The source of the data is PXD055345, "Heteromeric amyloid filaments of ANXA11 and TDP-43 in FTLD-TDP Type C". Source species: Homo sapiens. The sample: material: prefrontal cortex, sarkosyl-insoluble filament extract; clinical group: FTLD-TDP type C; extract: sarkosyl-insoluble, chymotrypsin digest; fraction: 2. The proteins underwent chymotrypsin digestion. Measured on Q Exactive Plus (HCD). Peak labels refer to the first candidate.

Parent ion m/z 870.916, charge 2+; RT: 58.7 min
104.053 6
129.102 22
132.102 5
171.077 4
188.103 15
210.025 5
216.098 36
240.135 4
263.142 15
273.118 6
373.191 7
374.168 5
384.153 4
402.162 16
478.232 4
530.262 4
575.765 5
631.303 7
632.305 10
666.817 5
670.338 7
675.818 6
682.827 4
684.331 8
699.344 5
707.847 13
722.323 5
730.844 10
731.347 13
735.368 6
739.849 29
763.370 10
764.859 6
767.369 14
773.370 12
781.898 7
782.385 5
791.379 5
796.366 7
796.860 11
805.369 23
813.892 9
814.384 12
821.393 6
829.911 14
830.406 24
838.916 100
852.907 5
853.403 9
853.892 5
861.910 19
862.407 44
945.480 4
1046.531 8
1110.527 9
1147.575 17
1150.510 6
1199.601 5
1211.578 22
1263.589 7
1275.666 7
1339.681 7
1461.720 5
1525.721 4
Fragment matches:
  104.053 M immonium
  132.102 y1
  188.103 a2
  216.098 b2
  263.142 y2
  273.118 b3
  373.191 y3-18
  374.168 a4
  384.153 b4-18
  402.162 b4
  478.232 y4
  530.262 b5
  575.765 b10^2
  631.303 b6
  632.305 b11^2
  666.817 b12-18^2
  670.338 y11^2
  675.818 b12^2
  730.844 b13-18^2
  731.347 b13-18^2+i
  739.849 b13^2
  763.370 y13^2
  781.898 y14-64^2
  796.366 b14-18^2
  796.860 b14-17^2
  805.369 b14^2
  813.892 y14^2
  838.916 precursor-64^2
  861.910 precursor-18^2
  862.407 precursor-17^2
  945.480 y8-64
  1046.531 y9-64
  1110.527 y9
  1147.575 y10-64
  1150.510 b10
  1199.601 b11-64
  1211.578 y10
  1263.589 b11
  1275.666 y11-64
  1339.681 y11
  1525.721 y13
Suggested sequence: NTGEKTTM[Oxidation]RDLSQML
Probability correct: 99%
Lower-ranked matches: -
Mods: oxidation on M8
Formula: C69H121N21O27S2
Bond coverage: 11 of 14
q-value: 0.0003
Protein: Syntaxin-binding protein 1 (STXBP1, P61764)
Protein positions: 317-331
Protein's organism: Homo sapiens
Cleavage: one end was not made by the enzyme
Order not fixed by the main ion series: T7-D10